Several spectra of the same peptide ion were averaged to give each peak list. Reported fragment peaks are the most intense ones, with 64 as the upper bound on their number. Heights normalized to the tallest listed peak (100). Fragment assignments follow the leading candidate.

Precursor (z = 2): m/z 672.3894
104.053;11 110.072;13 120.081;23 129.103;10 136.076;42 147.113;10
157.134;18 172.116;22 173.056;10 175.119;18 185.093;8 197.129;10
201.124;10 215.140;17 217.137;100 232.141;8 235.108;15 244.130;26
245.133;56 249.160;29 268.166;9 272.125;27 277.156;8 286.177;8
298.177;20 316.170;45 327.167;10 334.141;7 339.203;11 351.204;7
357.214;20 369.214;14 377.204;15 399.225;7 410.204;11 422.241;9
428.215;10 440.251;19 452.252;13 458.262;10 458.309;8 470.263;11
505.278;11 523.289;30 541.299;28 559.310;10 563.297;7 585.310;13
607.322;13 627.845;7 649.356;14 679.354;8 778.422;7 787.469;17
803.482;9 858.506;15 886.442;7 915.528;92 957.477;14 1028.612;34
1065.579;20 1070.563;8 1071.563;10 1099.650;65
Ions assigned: a2 (217.137) | y9 (915.528) | y11 (1099.650) | b2 (245.133) | b3 (316.170) | y10 (1028.612) | y1 (175.119) | internal-TI (215.140) | y7 (787.469) | y8 (858.506) | imm. M (104.053) | internal-TI-H2O (197.129) | y2 (232.141) | y4 (458.309)
Proposed sequence: MIALGADTILLGR - very high
PTMs: none
Formula: C59H106N16O17S
Monoisotopic mass: 1342.7643 Da
Backbone bonds with an ion: 8 of 12
Stretches of unproven order: M1-I2, D7-I9

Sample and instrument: The sample under study is from Escherichia coli. Method used for fragmentation: HCD.